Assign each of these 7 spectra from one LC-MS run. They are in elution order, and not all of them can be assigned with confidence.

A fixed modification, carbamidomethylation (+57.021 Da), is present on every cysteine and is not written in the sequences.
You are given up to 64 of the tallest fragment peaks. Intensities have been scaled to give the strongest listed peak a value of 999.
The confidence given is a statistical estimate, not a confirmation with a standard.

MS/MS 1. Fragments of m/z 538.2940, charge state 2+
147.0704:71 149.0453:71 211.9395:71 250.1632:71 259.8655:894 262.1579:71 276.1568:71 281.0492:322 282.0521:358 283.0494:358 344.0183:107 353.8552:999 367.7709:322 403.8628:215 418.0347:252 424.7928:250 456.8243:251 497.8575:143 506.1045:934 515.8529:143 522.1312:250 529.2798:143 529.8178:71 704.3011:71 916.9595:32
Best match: unknown
Observed mass: 1074.573 Da

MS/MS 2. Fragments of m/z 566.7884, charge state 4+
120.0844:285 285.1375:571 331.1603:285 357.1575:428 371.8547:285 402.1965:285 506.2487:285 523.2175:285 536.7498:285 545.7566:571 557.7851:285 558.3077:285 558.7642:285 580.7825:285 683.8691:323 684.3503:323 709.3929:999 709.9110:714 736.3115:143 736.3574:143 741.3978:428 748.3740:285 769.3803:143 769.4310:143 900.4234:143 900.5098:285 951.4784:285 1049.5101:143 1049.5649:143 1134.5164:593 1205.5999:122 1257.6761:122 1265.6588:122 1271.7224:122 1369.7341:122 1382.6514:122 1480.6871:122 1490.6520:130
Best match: no peptide assigned
Observed mass: 2263.124 Da

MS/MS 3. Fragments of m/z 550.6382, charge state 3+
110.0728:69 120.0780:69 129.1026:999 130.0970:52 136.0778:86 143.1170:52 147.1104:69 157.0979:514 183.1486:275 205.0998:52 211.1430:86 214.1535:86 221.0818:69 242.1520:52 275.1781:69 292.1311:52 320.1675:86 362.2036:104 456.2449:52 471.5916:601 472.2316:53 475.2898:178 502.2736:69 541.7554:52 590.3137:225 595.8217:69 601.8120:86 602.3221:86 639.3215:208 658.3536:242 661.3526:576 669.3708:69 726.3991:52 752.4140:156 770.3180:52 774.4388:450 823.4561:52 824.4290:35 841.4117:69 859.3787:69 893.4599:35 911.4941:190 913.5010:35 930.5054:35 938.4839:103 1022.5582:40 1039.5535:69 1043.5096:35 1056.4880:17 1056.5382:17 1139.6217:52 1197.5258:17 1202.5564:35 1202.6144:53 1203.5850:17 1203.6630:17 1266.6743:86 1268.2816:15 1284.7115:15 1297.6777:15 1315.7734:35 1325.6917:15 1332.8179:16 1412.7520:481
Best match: no peptide assigned
Observed mass: 1648.893 Da

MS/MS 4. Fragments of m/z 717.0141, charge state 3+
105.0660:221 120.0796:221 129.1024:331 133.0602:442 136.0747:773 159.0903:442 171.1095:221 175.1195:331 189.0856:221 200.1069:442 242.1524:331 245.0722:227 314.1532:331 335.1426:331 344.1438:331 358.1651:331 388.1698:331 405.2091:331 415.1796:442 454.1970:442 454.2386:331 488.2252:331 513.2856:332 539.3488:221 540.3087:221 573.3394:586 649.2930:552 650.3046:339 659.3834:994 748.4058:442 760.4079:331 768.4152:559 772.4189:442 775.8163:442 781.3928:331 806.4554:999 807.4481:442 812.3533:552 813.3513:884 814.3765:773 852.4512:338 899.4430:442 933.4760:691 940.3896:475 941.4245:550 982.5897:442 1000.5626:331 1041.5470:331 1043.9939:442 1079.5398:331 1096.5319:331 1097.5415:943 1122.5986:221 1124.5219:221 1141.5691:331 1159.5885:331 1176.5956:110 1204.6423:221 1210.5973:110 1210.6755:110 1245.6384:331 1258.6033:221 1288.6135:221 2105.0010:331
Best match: TPPPNQIGQYLQYQWCR (0.80)
Observed mass: 2148.020 Da
Marked peaks:
136.0747,Y immonium
933.4760,b9
649.2930,y4
812.3533,y5
159.0903,W immonium
748.4058,b7
175.1195,y1
1096.5319,b10
171.1095,a2

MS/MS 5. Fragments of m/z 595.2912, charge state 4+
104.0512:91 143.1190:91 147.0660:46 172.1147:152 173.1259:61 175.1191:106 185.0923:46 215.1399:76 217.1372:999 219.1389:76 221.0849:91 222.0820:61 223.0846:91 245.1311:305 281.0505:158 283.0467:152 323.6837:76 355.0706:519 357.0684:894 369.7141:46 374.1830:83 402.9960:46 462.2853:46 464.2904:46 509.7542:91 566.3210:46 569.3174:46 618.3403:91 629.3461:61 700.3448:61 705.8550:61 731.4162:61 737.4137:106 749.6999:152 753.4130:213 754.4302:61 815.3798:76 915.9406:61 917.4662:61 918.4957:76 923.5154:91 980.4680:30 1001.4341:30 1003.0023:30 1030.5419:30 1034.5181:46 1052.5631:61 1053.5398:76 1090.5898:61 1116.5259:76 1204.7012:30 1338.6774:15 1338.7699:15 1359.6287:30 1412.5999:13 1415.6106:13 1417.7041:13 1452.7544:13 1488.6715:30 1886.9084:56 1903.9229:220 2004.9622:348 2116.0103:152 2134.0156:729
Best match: MIETGSIDEIRDAWDSLRDR (0.90)
Observed mass: 2377.136 Da
Marked peaks:
217.1372,a2
2134.0156,y18
2004.9622,y17
245.1311,b2
1903.9229,y16
749.6999,y19+++
2116.0103,y18-H2O
175.1191,y1
104.0512,M immonium
509.7542,y8++
323.6837,y5++
815.3798,y13-NH3++
629.3461,y5-NH3
1886.9084,y16-NH3
1003.0023,y17++

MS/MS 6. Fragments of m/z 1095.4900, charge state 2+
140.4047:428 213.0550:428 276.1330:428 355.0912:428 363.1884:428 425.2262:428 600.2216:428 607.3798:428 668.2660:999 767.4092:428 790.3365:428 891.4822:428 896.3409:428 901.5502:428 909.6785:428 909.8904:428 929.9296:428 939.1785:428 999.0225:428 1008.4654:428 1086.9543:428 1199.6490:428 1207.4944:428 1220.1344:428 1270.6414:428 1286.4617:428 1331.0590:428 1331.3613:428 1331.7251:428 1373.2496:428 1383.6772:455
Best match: unidentified
Observed mass: 2188.965 Da

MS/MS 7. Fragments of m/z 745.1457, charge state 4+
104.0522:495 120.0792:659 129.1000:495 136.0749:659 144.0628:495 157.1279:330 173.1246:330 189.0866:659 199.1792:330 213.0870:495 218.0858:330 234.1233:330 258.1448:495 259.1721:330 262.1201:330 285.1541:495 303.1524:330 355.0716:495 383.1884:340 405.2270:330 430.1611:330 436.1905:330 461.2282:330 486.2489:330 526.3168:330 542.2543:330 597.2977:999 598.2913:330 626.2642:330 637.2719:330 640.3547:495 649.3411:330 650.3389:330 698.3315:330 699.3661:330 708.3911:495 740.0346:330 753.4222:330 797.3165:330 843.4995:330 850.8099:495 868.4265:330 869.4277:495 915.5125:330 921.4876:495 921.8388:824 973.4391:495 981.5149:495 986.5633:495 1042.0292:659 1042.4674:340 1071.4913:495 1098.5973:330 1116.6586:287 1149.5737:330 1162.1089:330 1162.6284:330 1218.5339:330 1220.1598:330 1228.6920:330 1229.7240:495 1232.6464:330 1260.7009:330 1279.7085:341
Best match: DTPDIIKLYLQDFHPSIIGLTGTYEK (0.80)
Observed mass: 2976.554 Da
Marked peaks:
597.2977,y5
120.0792,F immonium
136.0749,Y immonium
189.0866,a2
129.1000,y1-H2O
258.1448,y2-H2O
708.3911,y13++
981.5149,y9
868.4265,y8
262.1201,y4-NH3++
542.2543,b5
698.3315,y6
699.3661,b12-H2O++
1162.1089,y20++
1260.7009,y12-H2O

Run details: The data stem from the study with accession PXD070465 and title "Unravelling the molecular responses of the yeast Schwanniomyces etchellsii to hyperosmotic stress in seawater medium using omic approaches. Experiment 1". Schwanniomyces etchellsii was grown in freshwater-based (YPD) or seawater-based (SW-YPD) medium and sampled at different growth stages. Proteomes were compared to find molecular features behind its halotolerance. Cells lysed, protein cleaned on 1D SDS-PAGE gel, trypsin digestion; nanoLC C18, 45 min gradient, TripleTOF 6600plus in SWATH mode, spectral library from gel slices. Sample conditions: organism: Schwanniomyces etchellsii; strain: CECT 11406; material: yeast cells. Enzyme used for proteolysis: trypsin. Data were collected on TripleTOF 6600+.